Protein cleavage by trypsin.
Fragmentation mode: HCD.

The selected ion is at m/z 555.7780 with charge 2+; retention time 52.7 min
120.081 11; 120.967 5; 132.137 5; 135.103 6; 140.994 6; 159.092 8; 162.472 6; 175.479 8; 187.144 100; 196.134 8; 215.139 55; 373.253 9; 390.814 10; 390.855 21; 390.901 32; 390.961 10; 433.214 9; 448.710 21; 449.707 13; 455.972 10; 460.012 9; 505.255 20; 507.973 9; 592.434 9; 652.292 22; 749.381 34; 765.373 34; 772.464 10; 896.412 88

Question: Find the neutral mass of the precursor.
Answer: First m/z − 1.00728, then × 2: 1109.541 Da.

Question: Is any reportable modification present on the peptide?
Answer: The answer is yes: oxidation on M5.

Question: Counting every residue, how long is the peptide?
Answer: Peptide length = 9 residues.

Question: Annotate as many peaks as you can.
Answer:
187.144 → a2
215.139 → b2
448.710 → y7(2+)
505.255 → y4
652.292 → y5
765.373 → y6
896.412 → y7

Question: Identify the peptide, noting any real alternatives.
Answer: {"TLMLM[Oxidation]AQMR": 0.95}